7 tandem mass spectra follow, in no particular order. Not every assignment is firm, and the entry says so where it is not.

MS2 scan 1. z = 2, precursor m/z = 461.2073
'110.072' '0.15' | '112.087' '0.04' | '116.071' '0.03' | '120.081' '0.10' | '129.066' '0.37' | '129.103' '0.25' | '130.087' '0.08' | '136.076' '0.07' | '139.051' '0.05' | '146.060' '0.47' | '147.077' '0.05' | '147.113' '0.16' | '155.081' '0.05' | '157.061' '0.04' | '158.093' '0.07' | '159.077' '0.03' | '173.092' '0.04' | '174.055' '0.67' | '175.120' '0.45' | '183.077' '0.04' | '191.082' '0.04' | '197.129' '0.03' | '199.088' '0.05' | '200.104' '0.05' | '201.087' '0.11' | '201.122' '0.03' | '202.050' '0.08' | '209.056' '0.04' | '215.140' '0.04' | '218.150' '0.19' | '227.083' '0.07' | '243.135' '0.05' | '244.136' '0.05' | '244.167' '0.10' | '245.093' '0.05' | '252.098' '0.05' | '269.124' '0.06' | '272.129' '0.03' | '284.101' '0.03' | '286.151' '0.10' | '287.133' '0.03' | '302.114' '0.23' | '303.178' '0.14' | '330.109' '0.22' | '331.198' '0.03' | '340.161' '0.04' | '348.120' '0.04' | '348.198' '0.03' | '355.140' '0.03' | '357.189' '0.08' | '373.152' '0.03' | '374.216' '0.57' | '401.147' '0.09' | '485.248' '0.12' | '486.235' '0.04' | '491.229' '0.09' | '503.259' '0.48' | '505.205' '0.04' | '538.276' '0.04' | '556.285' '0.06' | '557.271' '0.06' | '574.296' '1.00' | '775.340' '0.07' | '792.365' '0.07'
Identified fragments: y5 = 574.30, y3 = 374.22, y4 = 503.26, y1 = 175.12, b2-H2O = 330.11, y2 = 303.18, y4-H2O = 485.25, AE internal = 201.09, y2-NH3 = 286.15, b3-H2O = 401.15, y3-NH3 = 357.19, y6-NH3 = 775.34, y1-NH3 = 158.09, y6 = 792.37, y5-H2O = 556.29, y5-NH3 = 557.27, AQ internal = 200.10, y4-NH3 = 486.24, b2 = 348.12, AE-CO internal = 173.09, AE-H2O internal = 183.08, imm. R-NH3 = 112.09
First choice: EW(+31.99)AEAQR
Assignment confidence: probable, 90%
Other contenders: none
Intensity explained: 48%
Backbone bonds with an ion: 6 of 6
Protein's organism: Homo sapiens

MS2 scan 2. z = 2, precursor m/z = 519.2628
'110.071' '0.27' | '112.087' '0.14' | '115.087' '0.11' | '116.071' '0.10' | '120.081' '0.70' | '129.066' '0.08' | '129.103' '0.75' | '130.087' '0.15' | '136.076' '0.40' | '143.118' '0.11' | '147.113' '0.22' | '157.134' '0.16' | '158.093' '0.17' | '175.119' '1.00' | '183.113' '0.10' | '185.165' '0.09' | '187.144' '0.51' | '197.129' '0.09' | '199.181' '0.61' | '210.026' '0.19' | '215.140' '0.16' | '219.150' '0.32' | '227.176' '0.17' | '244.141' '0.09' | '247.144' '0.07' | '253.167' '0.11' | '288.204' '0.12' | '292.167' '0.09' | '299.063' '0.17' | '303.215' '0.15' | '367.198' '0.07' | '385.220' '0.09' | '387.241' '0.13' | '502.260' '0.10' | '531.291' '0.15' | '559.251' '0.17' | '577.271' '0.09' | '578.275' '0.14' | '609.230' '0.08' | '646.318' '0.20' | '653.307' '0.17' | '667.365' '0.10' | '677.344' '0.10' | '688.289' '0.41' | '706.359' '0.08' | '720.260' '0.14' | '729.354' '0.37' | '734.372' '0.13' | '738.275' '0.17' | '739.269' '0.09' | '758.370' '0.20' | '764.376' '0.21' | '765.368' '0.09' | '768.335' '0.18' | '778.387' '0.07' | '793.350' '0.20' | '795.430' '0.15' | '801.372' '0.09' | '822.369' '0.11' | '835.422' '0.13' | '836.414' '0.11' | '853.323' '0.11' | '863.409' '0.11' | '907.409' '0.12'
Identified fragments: y1 = 175.12, imm. Y = 136.08, y5 = 768.34, y1-NH3 = 158.09, y4 = 653.31, imm. R-NH3 = 112.09, b5 = 734.37, y6-NH3 = 907.41, b6 = 863.41, b2-NH3 = 253.17, b3 = 385.22
First choice: IRDWYQ(+0.98)R
Assignment confidence: probable, 95%
Other contenders: none
Intensity explained: 21%
Backbone bonds with an ion: 4 of 6

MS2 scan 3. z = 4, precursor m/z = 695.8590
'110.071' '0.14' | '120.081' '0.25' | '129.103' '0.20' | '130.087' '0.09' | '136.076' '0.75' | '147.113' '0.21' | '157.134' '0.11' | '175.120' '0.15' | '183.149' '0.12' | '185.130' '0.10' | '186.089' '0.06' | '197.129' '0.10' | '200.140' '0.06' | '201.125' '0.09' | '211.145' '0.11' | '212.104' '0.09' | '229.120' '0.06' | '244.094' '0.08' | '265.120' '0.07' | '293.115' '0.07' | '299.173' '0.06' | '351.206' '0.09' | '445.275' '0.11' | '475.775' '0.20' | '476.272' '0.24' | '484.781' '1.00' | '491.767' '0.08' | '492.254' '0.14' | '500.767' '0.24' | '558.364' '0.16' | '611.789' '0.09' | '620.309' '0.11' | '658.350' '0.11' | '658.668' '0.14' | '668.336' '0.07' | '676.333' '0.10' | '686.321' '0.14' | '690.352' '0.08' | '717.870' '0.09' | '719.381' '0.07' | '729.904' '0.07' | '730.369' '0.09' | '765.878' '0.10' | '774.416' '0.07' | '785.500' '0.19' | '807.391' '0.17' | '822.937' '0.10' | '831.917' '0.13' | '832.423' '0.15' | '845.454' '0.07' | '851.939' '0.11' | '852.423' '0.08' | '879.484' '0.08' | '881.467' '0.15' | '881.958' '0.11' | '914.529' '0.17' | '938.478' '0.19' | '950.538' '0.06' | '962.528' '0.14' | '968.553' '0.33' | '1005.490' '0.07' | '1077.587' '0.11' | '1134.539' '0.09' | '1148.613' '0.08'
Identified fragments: imm. Y = 136.08, y1 = 147.11, y1-H2O = 129.10, y7 = 785.50, y8 = 914.53, y5 = 558.36, y4 = 445.28, y9 = 1077.59, y1-NH3 = 130.09, y10 = 1148.61, LNA internal = 299.17, b2 = 186.09
First choice: NASGDELVRC(+57.02)AVDAATAYENILNAIK as its M+2 isotope
Assignment confidence: probable, 90%
Other contenders: none
Intensity explained: 24%
Backbone bonds with an ion: 8 of 25
Protein's organism: Homo sapiens

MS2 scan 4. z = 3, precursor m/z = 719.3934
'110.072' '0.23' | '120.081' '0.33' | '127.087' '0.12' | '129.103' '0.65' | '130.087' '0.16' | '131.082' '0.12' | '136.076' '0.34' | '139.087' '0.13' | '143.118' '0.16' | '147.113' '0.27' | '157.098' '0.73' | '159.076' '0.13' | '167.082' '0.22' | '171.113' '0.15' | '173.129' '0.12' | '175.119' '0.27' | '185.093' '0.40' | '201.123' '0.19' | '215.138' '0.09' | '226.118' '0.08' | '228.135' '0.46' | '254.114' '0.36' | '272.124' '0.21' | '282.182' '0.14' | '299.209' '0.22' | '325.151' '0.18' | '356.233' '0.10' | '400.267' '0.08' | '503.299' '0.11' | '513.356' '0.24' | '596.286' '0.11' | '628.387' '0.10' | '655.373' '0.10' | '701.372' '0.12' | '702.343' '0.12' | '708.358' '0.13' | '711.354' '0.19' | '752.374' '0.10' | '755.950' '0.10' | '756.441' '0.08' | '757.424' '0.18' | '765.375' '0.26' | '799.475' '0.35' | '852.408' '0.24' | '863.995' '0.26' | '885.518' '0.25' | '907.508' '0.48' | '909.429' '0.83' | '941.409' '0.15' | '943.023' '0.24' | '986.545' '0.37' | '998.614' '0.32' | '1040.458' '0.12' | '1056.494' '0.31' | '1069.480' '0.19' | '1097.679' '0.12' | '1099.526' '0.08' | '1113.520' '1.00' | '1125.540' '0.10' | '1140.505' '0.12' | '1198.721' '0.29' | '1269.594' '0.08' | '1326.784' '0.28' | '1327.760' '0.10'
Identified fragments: a2 = 157.10, y1-H2O = 129.10, y16++ = 907.51, b2 = 185.09, y18++ = 986.55, b3-H2O = 254.11, y14++ = 799.48, y8 = 998.61, y10 = 1198.72, y11 = 1326.78, y1 = 147.11, y15++ = 864.00, y7 = 885.52, y17++ = 943.02, y4 = 513.36, b2-H2O = 167.08, b3 = 272.12, TV internal = 201.12, b4-H2O = 325.15, y6 = 757.42, y1-NH3 = 130.09, b10-NH3 = 941.41, AS internal = 159.08, y9 = 1097.68, TV-CO internal = 173.13, AS-CO internal = 131.08, y5 = 628.39, y13++ = 755.95, y11-NH3++ = 655.37, y3 = 400.27
First choice: (+42.01)-AASASESALQTVIKEDLPRK
Assignment confidence: probable, 90%
Other contenders: none
Intensity explained: 51%
Backbone bonds with an ion: 16 of 19
Protein's organism: Homo sapiens

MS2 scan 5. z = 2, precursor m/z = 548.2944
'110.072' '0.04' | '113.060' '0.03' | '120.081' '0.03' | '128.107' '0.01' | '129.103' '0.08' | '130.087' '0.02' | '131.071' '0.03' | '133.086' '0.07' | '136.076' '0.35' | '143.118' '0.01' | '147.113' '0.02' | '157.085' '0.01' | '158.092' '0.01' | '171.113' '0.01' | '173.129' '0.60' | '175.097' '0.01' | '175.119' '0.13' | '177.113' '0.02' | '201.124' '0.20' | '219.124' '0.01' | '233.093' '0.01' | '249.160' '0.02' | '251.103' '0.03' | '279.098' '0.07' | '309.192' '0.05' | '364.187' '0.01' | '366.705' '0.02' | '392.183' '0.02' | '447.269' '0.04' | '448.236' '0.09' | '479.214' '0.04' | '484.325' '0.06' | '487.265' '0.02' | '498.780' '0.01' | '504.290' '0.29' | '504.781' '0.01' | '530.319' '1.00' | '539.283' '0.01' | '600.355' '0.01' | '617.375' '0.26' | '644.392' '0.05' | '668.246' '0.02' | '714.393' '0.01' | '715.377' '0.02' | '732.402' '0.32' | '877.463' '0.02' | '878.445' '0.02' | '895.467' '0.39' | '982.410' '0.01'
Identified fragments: a2 = 173.13, y8 = 895.47, imm. Y = 136.08, y7 = 732.40, y5 = 504.29, y6 = 617.38, b2 = 201.12, y1 = 175.12, y8++ = 448.24, YN(+0.98) internal = 279.10, y6++ = 309.19, y4 = 447.27, b4 = 479.21, YN(+0.98)-CO internal = 251.10, LYN(+0.98) internal = 392.18, y7-NH3 = 715.38, y7++ = 366.71, y8-NH3 = 878.45, y5-NH3 = 487.27, y8-H2O = 877.46, LG internal = 171.11, LG-CO internal = 143.12, y9++ = 504.78, b3 = 364.19, y7-H2O = 714.39, y1-NH3 = 158.09
First choice: SLYN(+0.98)LGGSKR
Assignment confidence: secure, 99%
Other contenders: none
Intensity explained: 66%
Backbone bonds with an ion: 7 of 9
Protein's organism: Homo sapiens

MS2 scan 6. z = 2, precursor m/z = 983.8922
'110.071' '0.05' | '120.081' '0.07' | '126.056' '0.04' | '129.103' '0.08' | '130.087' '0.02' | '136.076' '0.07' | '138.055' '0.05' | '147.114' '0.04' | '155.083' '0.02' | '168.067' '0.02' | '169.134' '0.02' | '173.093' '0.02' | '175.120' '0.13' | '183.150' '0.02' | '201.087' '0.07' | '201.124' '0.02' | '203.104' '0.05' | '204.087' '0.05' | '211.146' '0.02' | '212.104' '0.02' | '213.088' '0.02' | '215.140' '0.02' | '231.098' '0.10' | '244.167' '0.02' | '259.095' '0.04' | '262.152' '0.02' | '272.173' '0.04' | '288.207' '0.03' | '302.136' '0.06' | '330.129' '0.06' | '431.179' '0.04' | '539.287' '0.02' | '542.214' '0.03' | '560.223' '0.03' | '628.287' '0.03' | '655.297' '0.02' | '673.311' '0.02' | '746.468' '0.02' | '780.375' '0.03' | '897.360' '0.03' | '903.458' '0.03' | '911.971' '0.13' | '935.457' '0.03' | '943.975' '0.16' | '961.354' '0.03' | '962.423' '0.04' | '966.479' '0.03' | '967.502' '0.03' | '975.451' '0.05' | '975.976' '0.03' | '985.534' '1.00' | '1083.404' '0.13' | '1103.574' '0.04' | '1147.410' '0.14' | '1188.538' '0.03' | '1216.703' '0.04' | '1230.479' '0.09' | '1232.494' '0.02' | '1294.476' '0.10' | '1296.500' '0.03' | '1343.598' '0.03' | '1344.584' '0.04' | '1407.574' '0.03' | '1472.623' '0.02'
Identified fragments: y9 = 1147.41, y1 = 175.12, y10 = 1294.48, b2 = 231.10, y10-CH4SO = 1230.48, imm. F = 120.08, EAE internal = 330.13, b3 = 302.14, a2 = 203.10, b4 = 431.18, y11 = 1407.57, b5 = 560.22, y7 = 961.35, b5-H2O = 542.21, b6-H2O = 655.30, b6 = 673.31, b2-H2O = 213.09
First choice: TEAEELFGETM(+31.99)EM(+15.99)MDR
Assignment confidence: uncertain, 40%
Other contenders: TEAEELFGETM(+31.99)EMM(+15.99)DR, outside chance, 25%; TEAEELFGETMEM(+31.99)M(+15.99)DR, outside chance, 25%
The peaks do not settle the modification site.
Protein's organism: Homo sapiens

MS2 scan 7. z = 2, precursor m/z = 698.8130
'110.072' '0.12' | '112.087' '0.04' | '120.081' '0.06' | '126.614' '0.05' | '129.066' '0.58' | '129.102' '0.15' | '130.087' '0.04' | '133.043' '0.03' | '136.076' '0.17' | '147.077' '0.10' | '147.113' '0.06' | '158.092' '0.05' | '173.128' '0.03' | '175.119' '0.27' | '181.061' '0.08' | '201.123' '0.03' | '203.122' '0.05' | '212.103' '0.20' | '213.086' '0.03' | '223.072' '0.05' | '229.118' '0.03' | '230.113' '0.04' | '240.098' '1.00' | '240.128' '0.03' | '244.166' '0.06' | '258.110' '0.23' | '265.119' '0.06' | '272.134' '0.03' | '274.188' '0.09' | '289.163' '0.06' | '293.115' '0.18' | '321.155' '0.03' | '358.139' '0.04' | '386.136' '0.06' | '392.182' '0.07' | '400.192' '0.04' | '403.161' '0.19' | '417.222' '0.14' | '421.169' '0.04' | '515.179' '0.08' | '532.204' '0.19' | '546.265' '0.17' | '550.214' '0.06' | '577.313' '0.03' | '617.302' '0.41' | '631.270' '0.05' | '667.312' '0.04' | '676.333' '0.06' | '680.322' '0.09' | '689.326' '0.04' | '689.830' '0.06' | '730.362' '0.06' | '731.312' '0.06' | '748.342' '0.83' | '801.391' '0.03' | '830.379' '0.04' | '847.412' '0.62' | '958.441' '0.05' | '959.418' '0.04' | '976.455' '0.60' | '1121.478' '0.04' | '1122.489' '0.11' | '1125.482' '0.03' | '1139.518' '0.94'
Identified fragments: b2-H2O = 240.10, y9 = 1139.52, y6 = 748.34, y7 = 847.41, y8 = 976.46, y5 = 617.30, y1 = 175.12, b2 = 258.11, b4-H2O = 532.20, b3-H2O = 403.16, YE internal = 293.12, imm. Y = 136.08, y4 = 546.27, y3 = 417.22, y9-NH3 = 1122.49, YEV internal = 392.18, y2 = 289.16, y6-NH3 = 731.31, b4 = 550.21, YE-CO internal = 265.12, y8-H2O = 958.44, b5-H2O = 631.27, y1-NH3 = 158.09, imm. R-NH3 = 112.09, a2 = 230.11, y3-NH3 = 400.19, b3 = 421.17, y7-NH3 = 830.38, EV-CO internal = 201.12, EV internal = 229.12, y2-NH3 = 272.13
First choice: (+42.01)-SQYEVMAEQNR
Assignment confidence: favoured, 80%
Other contenders: none

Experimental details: The biological source of the sample is Homo sapiens. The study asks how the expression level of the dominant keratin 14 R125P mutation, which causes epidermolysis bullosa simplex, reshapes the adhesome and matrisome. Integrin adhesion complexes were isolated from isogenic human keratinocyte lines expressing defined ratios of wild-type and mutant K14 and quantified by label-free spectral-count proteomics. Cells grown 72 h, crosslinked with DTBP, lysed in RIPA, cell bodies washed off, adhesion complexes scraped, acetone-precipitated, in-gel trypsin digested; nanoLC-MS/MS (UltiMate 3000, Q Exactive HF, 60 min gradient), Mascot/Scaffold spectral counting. Sample details: material: integrin adhesion complexes from keratinocytes; time: 72 h culture; extract: DTBP-crosslinked integrin adhesion complex isolation, in-gel trypsin digestion. Peptides were generated by digestion with trypsin. What were the spectra measured on? Q Exactive HF.